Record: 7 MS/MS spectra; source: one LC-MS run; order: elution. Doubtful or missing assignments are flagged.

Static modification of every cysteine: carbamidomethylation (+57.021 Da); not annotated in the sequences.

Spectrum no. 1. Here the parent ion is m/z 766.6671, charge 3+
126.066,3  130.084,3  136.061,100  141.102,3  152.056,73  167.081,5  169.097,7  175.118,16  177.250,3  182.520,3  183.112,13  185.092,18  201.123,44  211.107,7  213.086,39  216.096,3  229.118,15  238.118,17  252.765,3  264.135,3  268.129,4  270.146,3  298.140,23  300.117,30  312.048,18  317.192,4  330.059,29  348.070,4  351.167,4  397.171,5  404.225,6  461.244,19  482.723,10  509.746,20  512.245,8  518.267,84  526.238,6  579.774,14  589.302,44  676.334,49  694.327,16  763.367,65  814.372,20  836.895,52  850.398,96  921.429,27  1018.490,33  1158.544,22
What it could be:
1) EVSPDPSTTGAAS(ph)PASSSAGGSAAR [firm]
Explained intensity: 70%
Backbone bonds with an ion: 12 of 24
Identified fragments:
126.066,3 [none]  130.084,3 [none]  136.061,100 [none]  141.102,3 [int PA-CO]  152.056,73 [none]  167.081,5 [int SP-H2O]  169.097,7 [int PA]  175.118,16 [y(1)]  177.250,3 [none]  182.520,3 [none]  183.112,13 [none]  185.092,18 [int SP]  201.123,44 [a(2)]  211.107,7 [b(2)-H2O]  213.086,39 [int PD]  216.096,3 [int SAG]  229.118,15 [b(2)]  238.118,17 [none]  252.765,3 [none]  264.135,3 [none]  268.129,4 [none]  270.146,3 [none]  298.140,23 [b(3)-H2O]  300.117,30 [int SPD]  312.048,18 [none]  317.192,4 [y(3)]  330.059,29 [none]  348.070,4 [none]  351.167,4 [none]  397.171,5 [int SPDP]  404.225,6 [y(4)]  461.244,19 [y(5)]  482.723,10 [none]  509.746,20 [y(12)++]  512.245,8 [none]  518.267,84 [y(6)]  526.238,6 [none]  579.774,14 [y(14)-H3PO4++]  589.302,44 [y(7)]  676.334,49 [y(8)]  694.327,16 [y(17)-H3PO4++]  763.367,65 [y(9)]  814.372,20 [none]  836.895,52 [y(20)-H3PO4++]  850.398,96 [y(10)]  921.429,27 [y(11)]  1018.490,33 [y(12)]  1158.544,22 [y(14)-H3PO4]

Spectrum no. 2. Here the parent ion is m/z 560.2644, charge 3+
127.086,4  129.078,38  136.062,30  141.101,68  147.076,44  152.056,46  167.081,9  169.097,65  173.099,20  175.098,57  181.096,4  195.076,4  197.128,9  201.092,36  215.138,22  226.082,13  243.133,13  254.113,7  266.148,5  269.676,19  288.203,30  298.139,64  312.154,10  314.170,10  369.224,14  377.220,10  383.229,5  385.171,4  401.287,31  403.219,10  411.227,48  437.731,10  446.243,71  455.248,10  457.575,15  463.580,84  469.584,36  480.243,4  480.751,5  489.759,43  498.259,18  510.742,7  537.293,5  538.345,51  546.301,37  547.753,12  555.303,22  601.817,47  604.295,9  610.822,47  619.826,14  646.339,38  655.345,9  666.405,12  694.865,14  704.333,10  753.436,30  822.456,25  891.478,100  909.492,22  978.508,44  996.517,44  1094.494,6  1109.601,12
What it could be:
1) SSPAELSSS(ph)SQHLLR [good]
2) SSPAELSS(ph)SSQHLLR [speculative]
Explained intensity: 33%
Backbone bonds with an ion: 8 of 14
Identified fragments for the first candidate:
127.086,4 [none]  129.078,38 [none]  136.062,30 [none]  141.101,68 [none]  147.076,44 [a(2)]  152.056,46 [none]  167.081,9 [none]  169.097,65 [none]  173.099,20 [none]  175.098,57 [none]  181.096,4 [none]  195.076,4 [none]  197.128,9 [none]  201.092,36 [none]  215.138,22 [none]  226.082,13 [none]  243.133,13 [none]  254.113,7 [b(3)-H2O]  266.148,5 [none]  269.676,19 [y(4)++]  288.203,30 [y(2)]  298.139,64 [int PAE]  312.154,10 [none]  314.170,10 [int AEL]  369.224,14 [none]  377.220,10 [y(6)++]  383.229,5 [none]  385.171,4 [int SPAE]  401.287,31 [y(3)]  403.219,10 [none]  411.227,48 [int PAEL]  437.731,10 [none]  446.243,71 [none]  455.248,10 [y(8)-H3PO4++]  457.575,15 [none]  463.580,84 [none]  469.584,36 [none]  480.243,4 [none]  480.751,5 [none]  489.759,43 [none]  498.259,18 [none]  510.742,7 [none]  537.293,5 [none]  538.345,51 [y(4)]  546.301,37 [none]  547.753,12 [y(9)++]  555.303,22 [y(10)-H3PO4++]  601.817,47 [none]  604.295,9 [y(10)++]  610.822,47 [none]  619.826,14 [y(11)-H3PO4++]  646.339,38 [none]  655.345,9 [y(12)-H3PO4++]  666.405,12 [y(5)]  694.865,14 [none]  704.333,10 [y(12)++]  753.436,30 [y(6)]  822.456,25 [y(7)-H3PO4]  891.478,100 [none]  909.492,22 [y(8)-H3PO4]  978.508,44 [none]  996.517,44 [y(9)-H3PO4]  1094.494,6 [y(9)]  1109.601,12 [y(10)-H3PO4]

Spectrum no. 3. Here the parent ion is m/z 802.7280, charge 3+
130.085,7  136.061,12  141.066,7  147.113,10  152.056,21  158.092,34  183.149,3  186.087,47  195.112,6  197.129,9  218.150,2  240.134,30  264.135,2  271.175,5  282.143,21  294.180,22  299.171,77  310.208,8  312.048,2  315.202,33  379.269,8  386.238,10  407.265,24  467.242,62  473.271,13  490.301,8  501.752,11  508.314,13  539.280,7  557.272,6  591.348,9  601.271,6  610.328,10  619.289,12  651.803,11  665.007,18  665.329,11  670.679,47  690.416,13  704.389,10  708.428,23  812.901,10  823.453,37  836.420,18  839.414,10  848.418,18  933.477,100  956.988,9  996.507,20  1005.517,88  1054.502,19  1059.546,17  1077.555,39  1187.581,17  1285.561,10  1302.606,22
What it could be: none found

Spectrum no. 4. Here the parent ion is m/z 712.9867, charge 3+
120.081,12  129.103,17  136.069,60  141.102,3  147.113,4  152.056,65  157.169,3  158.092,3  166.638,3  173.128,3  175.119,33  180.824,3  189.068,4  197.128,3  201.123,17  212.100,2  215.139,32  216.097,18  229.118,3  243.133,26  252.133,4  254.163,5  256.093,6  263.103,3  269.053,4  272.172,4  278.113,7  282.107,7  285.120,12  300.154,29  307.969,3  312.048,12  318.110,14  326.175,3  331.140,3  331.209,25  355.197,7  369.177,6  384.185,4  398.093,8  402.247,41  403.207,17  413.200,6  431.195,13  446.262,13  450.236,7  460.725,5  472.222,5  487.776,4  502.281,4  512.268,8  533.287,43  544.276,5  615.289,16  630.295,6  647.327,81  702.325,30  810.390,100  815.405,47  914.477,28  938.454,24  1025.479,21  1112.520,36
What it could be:
1) LEGMLSQS(ph)VSSQYNMAGVR [tentative]
2) LEGMLS(ph)QSVSSQYNMAGVR [tentative]
Identified fragments for the first candidate:
120.081,12 [none]  129.103,17 [none]  136.069,60 [none]  141.102,3 [none]  147.113,4 [none]  152.056,65 [none]  157.169,3 [none]  158.092,3 [y(1)-NH3]  166.638,3 [none]  173.128,3 [int LS-CO]  175.119,33 [y(1)]  180.824,3 [none]  189.068,4 [int GM]  197.128,3 [none]  201.123,17 [int LS]  212.100,2 [none]  215.139,32 [a(2)]  216.097,18 [int SQ]  229.118,3 [none]  243.133,26 [b(2)]  252.133,4 [none]  254.163,5 [none]  256.093,6 [none]  263.103,3 [none]  269.053,4 [none]  272.172,4 [none]  278.113,7 [int YN]  282.107,7 [none]  285.120,12 [none]  300.154,29 [b(3)]  307.969,3 [none]  312.048,12 [none]  318.110,14 [int EGM]  326.175,3 [none]  331.140,3 [none]  331.209,25 [y(3)]  355.197,7 [none]  369.177,6 [none]  384.185,4 [none]  398.093,8 [none]  402.247,41 [y(4)]  403.207,17 [none]  413.200,6 [none]  431.195,13 [b(4)]  446.262,13 [none]  450.236,7 [none]  460.725,5 [none]  472.222,5 [none]  487.776,4 [none]  502.281,4 [none]  512.268,8 [none]  533.287,43 [y(5)]  544.276,5 [b(5)]  615.289,16 [none]  630.295,6 [y(6)-NH3]  647.327,81 [y(6)]  702.325,30 [none]  810.390,100 [y(7)]  815.405,47 [none]  914.477,28 [none]  938.454,24 [y(8)]  1025.479,21 [y(9)]  1112.520,36 [y(10)]

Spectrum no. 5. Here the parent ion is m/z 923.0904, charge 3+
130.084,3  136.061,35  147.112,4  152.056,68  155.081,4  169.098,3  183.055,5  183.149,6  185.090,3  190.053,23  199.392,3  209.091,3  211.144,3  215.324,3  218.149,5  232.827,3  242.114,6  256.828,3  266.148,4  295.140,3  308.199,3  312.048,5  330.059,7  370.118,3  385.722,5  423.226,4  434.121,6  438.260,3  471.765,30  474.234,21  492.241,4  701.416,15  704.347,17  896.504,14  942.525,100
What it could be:
1) (pyro)-QPLTS(ph)PGSVS(ph)PSRDSSVPGSPSSIVAK [speculative]
2) (pyro)-QPLTS(ph)PGSVSPSRDS(ph)SVPGSPSSIVAK [speculative]
3) (pyro)-QPLTS(ph)PGSVSPS(ph)RDSSVPGSPSSIVAK [speculative]
4) (pyro)-QPLTS(ph)PGSVSPSRDSS(ph)VPGSPSSIVAK [speculative]
Identified fragments for the first candidate:
130.084,3 [y(1)-NH3]  136.061,35 [none]  147.112,4 [y(1)]  152.056,68 [none]  155.081,4 [int PG]  169.098,3 [none]  183.055,5 [none]  183.149,6 [int PL-CO]  185.090,3 [int PS]  190.053,23 [none]  199.392,3 [none]  209.091,3 [b(2)]  211.144,3 [int PL]  215.324,3 [none]  218.149,5 [y(2)]  232.827,3 [none]  242.114,6 [int PGS]  256.828,3 [none]  266.148,4 [none]  295.140,3 [none]  308.199,3 [none]  312.048,5 [none]  330.059,7 [none]  370.118,3 [none]  385.722,5 [y(8)-H2O++]  423.226,4 [b(4)]  434.121,6 [none]  438.260,3 [none]  471.765,30 [y(10)++]  474.234,21 [none]  492.241,4 [b(5)-H3PO4]  701.416,15 [y(7)]  704.347,17 [none]  896.504,14 [none]  942.525,100 [y(10)]

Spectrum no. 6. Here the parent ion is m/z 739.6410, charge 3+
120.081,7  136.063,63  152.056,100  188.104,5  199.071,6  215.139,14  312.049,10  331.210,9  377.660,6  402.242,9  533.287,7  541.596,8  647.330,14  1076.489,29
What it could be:
1) LEGMLSQSVS(ph)S(ph)QYNMAGVR [speculative]
2) LEGMLSQS(ph)VSS(ph)QYNMAGVR [speculative]
3) LEGMLSQS(ph)VS(ph)SQYNMAGVR [speculative]
4) LEGMLS(ph)QSVSS(ph)QYNMAGVR [speculative]
Identified fragments for the first candidate:
120.081,7 [none]  136.063,63 [none]  152.056,100 [none]  188.104,5 [none]  199.071,6 [none]  215.139,14 [a(2)]  312.049,10 [none]  331.210,9 [y(3)]  377.660,6 [none]  402.242,9 [y(4)]  533.287,7 [y(5)]  541.596,8 [none]  647.330,14 [y(6)]  1076.489,29 [none]

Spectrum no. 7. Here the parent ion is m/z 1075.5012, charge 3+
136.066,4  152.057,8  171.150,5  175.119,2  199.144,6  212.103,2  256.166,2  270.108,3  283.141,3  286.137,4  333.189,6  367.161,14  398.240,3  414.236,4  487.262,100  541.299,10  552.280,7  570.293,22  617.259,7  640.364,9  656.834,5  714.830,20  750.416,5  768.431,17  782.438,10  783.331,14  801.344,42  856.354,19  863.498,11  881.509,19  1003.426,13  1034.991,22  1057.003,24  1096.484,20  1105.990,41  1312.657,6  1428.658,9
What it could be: unknown

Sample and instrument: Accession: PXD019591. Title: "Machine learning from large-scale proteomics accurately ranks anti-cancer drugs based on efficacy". In terms of species, the sample is from Homo sapiens. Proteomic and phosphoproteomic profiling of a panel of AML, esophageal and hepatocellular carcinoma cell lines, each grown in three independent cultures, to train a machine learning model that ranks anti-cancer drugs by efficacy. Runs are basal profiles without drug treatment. The sample: material: cancer cell line. The protein sample was treated with trypsin for digestion. Mass spectrometer used: Q Exactive Plus.